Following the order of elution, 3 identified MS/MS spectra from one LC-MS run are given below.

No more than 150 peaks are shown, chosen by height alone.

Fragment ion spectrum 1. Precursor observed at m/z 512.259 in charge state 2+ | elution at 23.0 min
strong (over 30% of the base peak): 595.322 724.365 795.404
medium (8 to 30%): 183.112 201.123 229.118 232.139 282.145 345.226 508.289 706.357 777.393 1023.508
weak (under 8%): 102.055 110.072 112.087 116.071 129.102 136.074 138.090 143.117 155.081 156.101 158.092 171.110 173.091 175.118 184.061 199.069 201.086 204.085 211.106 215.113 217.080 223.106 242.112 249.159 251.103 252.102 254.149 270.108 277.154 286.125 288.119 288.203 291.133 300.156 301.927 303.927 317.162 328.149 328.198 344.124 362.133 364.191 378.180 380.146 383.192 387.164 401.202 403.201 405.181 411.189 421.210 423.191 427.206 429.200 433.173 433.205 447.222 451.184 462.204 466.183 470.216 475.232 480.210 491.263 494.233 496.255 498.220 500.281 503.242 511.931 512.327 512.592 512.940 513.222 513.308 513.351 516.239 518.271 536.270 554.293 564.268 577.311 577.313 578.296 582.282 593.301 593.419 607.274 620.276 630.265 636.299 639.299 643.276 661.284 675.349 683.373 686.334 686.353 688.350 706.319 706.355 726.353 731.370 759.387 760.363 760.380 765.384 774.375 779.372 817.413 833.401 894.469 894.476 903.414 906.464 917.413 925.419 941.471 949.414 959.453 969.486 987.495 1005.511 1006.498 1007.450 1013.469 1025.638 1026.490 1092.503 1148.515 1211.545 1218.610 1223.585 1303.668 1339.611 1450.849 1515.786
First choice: EVAESYLGR - 99%
Peaks accounted for:
mz,ion
102.055,a_1+
112.087,imm R-NH3
136.074,imm Y
158.092,y_1-NH3+
173.091,int AE-CO
175.118,y_1+
201.086,int AE
201.123,a_2+
211.106,b_2-H2O+
215.113,y_2-NH3+
229.118,b_2+
232.139,y_2+
249.159,int YL-CO
251.103,int SY
270.108,int AES-H2O
277.154,int YL
282.145,b_3-H2O+
288.119,int AES
300.156,b_3+
328.198,y_3-NH3+
345.226,y_3+
362.133,int ESY-H2O
364.191,int SYL
380.146,int ESY
401.202,a_4+
411.189,b_4-H2O+
421.210,int SYLG
429.200,b_4+
451.184,int AESY
491.263,y_4-NH3+
498.220,b_5-H2O+
508.289,y_4+
577.313,y_5-H2O+
578.296,y_5-NH3+
595.322,y_5+
661.284,b_6-H2O+
706.357,y_6-H2O+
724.365,y_6+
774.375,b_7-H2O+
777.393,y_7-H2O+
795.404,y_7+
894.476,y_8+
1023.508,precursor+

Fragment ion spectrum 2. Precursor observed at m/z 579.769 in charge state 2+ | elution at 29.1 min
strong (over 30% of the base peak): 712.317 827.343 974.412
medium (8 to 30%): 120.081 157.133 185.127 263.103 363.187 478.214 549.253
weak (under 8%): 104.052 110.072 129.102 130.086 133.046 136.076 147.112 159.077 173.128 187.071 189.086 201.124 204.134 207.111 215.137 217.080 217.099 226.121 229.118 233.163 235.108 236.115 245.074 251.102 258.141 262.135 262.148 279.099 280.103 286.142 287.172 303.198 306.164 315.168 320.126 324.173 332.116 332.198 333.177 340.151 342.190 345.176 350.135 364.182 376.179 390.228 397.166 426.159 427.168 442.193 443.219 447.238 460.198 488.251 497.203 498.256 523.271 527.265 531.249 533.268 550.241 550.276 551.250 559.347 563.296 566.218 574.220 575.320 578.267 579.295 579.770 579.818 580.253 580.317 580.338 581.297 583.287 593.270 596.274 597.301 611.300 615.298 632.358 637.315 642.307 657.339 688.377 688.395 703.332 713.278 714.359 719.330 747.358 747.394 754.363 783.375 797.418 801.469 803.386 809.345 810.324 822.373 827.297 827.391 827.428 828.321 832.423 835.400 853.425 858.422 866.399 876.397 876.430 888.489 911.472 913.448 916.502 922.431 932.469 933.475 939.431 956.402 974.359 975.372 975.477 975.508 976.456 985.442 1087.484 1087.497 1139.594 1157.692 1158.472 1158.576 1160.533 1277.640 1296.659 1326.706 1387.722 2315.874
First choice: ALFDYADTDK - 99%
Source protein: Uncharacterized protein (MS3_00183, A0A094ZGT4)
Peaks accounted for:
mz,ion
120.081,imm F
129.102,y_1-H2O+
130.086,y_1-NH3+
136.076,imm Y
147.112,y_1+
157.133,a_2+
159.077,int AD-CO
185.127,b_2+
187.071,int AD
189.086,int DT-CO
207.111,int YA-CO
217.080,int DT
235.108,int YA
251.102,int DY-CO
263.103,int FD
279.099,int DY
280.103,int DY isotope
332.198,b_3+
345.176,y_3-H2O+
350.135,int DYA
363.187,y_3+
460.198,y_4-H2O+
478.214,y_4+
497.203,int FDYA
531.249,y_5-H2O+
549.253,y_5+
579.770,precursor++
712.317,y_6+
810.324,y_7-NH3+
827.343,y_7+
956.402,y_8-H2O+
974.412,y_8+
1087.497,y_9+

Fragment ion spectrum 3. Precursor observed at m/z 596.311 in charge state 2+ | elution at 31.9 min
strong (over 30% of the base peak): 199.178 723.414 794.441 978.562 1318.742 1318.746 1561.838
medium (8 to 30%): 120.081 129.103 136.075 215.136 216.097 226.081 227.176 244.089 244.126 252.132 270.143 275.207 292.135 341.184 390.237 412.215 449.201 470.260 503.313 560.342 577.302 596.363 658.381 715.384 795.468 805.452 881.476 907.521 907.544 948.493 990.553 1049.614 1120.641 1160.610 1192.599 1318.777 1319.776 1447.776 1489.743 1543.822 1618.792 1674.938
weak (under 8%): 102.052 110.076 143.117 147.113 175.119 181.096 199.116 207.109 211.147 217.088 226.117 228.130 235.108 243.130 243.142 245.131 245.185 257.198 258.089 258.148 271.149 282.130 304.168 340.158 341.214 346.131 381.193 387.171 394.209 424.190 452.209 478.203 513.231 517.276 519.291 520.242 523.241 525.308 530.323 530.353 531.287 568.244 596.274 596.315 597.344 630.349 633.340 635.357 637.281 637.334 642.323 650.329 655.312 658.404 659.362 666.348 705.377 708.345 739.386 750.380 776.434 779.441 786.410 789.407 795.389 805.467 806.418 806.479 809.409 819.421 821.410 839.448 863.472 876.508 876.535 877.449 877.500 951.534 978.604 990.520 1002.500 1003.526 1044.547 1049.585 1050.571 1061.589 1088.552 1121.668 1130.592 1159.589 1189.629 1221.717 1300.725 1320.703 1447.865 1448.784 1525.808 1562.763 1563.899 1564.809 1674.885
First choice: NSNAFQLLER - 90%
Peaks accounted for:
mz,ion
120.081,imm F
175.119,y_1+
304.168,y_2+
387.171,b_4+
530.323,y_4+
596.315,precursor++
658.381,y_5+
805.452,y_6+
876.508,y_7+
990.553,y_8+

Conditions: The origin of the sample is Schistosoma haematobium. Digestion: trypsin. Note that the instrument was TripleTOF 5600.